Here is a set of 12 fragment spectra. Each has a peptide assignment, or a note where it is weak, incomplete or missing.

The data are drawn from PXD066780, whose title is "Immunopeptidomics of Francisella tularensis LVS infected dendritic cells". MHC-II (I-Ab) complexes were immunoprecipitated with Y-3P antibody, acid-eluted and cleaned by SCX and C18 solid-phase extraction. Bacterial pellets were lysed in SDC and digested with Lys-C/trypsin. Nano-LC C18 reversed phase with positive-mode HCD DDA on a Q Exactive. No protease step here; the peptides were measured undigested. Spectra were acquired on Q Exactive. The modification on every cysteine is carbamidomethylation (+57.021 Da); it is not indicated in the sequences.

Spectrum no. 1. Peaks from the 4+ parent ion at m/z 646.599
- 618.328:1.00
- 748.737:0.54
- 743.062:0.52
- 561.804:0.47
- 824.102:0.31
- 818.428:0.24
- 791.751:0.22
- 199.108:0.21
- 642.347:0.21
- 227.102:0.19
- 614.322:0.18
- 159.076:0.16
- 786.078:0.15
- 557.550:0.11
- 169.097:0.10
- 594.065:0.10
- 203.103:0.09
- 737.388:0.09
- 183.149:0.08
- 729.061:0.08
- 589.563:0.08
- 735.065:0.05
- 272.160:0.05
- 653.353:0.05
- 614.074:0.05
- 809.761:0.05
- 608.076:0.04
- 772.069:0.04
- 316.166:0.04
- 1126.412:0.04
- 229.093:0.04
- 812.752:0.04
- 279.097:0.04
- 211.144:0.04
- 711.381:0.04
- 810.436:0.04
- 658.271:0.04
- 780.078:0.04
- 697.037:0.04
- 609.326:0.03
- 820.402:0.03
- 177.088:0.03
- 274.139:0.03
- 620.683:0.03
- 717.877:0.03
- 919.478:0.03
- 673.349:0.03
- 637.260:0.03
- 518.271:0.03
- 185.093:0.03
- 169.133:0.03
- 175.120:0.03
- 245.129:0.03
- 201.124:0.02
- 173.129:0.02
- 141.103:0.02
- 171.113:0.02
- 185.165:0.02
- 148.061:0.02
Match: no peptide assigned
Neutral mass: 2582.367 Da

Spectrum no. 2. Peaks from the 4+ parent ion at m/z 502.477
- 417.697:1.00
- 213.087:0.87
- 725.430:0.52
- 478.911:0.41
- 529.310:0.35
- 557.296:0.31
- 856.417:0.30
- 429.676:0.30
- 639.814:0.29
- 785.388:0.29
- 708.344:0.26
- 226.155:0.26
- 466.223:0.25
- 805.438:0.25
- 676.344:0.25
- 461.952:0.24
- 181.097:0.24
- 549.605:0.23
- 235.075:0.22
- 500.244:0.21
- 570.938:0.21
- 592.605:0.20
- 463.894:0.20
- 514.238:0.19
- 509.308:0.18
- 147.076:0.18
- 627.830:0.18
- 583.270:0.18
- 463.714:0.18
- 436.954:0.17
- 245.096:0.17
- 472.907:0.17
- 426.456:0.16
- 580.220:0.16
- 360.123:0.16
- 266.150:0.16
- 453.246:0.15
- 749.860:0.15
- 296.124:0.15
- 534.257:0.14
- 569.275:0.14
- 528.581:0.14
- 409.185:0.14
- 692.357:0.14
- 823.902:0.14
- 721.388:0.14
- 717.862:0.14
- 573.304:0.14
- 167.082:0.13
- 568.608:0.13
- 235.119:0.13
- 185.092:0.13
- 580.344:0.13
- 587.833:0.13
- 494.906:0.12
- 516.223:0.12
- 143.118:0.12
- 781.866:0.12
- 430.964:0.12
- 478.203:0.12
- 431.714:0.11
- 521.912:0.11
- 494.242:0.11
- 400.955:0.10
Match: unassigned
Neutral mass: 2005.879 Da

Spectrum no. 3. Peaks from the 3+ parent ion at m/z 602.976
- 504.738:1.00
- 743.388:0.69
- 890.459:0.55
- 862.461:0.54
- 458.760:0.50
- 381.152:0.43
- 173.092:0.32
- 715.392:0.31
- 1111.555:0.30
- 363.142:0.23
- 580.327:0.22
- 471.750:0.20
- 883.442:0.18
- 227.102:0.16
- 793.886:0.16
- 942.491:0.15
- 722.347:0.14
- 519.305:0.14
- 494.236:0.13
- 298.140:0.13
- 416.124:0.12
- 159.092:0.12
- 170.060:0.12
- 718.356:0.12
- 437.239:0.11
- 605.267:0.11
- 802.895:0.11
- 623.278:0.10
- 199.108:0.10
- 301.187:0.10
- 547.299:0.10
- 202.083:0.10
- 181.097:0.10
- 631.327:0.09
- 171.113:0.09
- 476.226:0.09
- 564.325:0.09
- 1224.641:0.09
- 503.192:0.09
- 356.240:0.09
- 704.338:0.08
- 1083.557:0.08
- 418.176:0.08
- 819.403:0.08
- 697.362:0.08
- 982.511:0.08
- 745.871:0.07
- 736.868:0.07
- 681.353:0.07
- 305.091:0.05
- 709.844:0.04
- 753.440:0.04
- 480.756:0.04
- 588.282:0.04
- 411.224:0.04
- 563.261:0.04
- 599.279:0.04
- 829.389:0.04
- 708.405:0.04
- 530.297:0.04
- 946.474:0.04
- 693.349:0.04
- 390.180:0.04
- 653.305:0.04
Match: ENHIEVWERPLSNLA - 0.90
Backbone bonds with an ion: 6 of 14
Neutral mass: 1805.906 Da
Fragment ions:
159.092: immonium W
363.142: b3-H2O
381.152: b3
476.226: b4-H2O
494.236: b4
588.282: b9-H2O 2+
605.267: b5-H2O
623.278: b5
693.349: b11-H2O 2+
704.338: b6-H2O
722.347: b6
736.868: b12-H2O 2+
745.871: b12 2+
793.886: b13-H2O 2+
802.895: b13 2+

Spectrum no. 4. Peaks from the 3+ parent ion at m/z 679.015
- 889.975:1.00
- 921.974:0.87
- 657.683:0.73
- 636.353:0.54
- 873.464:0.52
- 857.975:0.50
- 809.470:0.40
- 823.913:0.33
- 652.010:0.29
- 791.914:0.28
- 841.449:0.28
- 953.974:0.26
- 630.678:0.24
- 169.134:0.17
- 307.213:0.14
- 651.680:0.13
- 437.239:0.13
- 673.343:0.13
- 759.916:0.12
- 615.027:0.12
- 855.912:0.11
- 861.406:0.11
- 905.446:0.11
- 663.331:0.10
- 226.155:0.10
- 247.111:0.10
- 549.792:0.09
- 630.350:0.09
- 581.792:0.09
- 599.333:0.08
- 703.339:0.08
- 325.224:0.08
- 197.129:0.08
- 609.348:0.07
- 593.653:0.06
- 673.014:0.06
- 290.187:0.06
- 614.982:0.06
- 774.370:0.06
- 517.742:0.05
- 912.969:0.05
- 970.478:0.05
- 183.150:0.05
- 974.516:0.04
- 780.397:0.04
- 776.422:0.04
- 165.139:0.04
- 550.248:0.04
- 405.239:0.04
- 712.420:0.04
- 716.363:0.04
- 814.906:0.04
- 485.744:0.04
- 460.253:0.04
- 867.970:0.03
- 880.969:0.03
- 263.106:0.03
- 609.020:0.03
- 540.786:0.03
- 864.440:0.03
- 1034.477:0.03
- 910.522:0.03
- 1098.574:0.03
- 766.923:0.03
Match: no peptide assigned
Neutral mass: 2034.023 Da

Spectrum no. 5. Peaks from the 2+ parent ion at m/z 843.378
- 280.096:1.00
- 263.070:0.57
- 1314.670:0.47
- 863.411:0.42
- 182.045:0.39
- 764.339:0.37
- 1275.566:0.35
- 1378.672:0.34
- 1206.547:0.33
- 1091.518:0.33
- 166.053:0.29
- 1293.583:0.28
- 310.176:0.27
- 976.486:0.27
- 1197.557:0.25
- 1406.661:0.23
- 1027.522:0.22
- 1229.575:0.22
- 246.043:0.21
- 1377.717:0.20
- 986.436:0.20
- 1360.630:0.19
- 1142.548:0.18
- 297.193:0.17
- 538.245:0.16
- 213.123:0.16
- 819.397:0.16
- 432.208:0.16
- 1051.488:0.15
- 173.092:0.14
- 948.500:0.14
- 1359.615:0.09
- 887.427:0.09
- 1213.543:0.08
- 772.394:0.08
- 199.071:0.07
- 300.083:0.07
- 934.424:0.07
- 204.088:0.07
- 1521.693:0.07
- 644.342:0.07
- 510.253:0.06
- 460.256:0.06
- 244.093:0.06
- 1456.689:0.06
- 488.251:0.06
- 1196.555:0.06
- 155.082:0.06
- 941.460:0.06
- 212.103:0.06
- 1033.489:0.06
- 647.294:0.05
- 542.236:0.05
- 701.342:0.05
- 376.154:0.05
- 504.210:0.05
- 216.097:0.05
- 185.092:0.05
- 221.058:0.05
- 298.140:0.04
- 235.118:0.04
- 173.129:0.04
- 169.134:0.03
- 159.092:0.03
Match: no confident match
Neutral mass: 1684.741 Da

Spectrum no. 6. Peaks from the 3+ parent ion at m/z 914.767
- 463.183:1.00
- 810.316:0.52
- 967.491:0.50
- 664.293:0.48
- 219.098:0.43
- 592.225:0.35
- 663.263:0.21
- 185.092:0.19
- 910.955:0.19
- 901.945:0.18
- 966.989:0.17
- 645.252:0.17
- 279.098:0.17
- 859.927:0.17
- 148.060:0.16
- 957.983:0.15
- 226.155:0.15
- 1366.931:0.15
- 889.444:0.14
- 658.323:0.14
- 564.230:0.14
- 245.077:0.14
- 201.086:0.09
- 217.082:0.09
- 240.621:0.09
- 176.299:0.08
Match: no confident match
Neutral mass: 2741.279 Da

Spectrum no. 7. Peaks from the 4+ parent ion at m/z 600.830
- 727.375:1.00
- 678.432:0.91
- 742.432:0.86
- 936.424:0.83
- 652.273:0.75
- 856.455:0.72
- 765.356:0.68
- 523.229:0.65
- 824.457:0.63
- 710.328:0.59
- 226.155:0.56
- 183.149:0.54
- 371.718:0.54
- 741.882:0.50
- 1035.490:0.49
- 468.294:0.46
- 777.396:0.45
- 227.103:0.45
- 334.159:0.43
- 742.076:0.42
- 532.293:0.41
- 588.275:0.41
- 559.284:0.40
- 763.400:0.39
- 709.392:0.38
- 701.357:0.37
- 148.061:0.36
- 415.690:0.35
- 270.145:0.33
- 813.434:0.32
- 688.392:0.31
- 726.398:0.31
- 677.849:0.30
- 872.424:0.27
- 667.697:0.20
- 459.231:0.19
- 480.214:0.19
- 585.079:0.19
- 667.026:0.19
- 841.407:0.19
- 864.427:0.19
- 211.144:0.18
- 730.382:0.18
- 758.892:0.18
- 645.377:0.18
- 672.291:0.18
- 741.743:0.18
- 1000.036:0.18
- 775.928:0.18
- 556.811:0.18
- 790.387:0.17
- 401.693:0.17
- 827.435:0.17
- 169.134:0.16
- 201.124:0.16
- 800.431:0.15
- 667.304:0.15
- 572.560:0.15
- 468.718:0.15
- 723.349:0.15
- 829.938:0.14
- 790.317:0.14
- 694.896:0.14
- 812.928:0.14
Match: no peptide assigned
Neutral mass: 2399.291 Da

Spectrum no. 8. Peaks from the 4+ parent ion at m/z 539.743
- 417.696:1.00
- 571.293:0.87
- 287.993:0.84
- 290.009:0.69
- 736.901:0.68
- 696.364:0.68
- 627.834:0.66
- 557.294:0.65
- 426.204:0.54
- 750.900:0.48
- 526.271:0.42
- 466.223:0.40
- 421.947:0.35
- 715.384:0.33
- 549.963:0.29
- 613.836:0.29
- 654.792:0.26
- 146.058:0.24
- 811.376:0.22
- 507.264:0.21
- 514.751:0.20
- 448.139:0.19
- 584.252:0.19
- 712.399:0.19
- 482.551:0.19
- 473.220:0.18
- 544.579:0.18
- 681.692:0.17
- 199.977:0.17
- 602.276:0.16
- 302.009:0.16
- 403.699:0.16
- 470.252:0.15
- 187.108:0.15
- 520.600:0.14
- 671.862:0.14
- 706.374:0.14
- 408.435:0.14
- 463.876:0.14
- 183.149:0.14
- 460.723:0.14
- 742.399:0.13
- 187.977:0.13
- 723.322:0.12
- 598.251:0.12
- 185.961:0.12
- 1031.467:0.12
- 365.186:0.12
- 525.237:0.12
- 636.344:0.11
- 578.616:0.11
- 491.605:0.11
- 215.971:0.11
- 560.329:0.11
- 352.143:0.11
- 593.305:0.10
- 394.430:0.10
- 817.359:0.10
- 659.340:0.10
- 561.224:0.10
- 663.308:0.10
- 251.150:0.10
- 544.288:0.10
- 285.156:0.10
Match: no reliable match
Neutral mass: 2154.943 Da

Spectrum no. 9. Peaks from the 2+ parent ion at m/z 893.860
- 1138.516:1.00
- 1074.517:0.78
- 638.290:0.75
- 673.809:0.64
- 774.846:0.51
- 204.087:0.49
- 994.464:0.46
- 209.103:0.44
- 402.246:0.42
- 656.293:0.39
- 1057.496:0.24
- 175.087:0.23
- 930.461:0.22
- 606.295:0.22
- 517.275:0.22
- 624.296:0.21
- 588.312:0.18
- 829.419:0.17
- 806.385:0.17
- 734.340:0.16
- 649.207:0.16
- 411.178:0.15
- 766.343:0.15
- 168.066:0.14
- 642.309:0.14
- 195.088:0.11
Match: unidentified
Neutral mass: 1785.705 Da

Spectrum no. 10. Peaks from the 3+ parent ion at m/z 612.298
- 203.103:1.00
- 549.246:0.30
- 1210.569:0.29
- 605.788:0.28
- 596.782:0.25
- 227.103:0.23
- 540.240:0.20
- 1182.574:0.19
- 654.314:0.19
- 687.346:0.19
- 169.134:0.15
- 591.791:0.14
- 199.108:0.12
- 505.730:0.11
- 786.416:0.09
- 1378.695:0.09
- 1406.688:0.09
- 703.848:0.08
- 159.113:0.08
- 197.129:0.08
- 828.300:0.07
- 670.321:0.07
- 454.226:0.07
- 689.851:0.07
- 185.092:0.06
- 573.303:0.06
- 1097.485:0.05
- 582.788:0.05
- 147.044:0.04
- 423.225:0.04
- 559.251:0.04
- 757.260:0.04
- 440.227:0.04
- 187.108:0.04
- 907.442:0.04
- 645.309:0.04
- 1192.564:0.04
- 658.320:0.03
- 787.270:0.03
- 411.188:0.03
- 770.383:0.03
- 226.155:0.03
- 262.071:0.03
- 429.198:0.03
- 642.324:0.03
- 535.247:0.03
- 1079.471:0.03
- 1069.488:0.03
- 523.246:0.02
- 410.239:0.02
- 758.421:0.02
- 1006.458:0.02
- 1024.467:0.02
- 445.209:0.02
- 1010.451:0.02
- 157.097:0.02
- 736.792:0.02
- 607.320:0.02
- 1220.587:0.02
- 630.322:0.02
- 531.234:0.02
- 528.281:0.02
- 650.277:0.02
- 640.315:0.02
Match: unassigned
Neutral mass: 1833.872 Da

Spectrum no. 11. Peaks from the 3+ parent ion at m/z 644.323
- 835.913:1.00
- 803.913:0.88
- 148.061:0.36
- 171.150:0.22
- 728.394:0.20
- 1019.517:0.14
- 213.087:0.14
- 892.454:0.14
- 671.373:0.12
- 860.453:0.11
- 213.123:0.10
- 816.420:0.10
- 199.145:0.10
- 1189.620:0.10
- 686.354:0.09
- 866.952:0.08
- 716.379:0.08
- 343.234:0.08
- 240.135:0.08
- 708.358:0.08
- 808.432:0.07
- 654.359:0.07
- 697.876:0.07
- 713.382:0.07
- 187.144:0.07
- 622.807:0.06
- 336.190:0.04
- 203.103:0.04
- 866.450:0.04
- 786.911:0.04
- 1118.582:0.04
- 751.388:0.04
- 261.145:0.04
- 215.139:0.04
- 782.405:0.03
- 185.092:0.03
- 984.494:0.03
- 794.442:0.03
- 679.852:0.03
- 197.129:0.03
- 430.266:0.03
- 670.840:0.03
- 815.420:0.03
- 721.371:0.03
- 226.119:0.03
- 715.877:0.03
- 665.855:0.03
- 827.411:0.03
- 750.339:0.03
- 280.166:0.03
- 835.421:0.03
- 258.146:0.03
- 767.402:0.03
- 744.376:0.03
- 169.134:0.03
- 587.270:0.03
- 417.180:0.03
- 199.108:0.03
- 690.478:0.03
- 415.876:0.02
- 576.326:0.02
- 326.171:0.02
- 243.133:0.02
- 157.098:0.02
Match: unassigned
Neutral mass: 1929.947 Da

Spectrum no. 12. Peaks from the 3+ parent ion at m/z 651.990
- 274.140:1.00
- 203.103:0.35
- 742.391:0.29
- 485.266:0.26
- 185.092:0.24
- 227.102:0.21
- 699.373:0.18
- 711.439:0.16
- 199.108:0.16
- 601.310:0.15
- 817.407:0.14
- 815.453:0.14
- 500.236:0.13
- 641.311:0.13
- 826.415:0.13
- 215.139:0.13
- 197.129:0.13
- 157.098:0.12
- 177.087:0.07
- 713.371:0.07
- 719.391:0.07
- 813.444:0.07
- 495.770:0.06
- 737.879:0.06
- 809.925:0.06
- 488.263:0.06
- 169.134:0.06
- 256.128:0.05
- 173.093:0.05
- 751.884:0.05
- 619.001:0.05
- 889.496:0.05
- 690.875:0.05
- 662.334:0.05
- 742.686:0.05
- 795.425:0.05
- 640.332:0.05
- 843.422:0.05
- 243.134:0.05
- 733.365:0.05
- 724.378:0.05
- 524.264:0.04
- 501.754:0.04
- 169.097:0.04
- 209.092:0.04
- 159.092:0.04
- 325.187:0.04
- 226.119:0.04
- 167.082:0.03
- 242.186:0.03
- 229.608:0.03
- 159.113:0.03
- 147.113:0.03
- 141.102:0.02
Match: not identified
Neutral mass: 1952.948 Da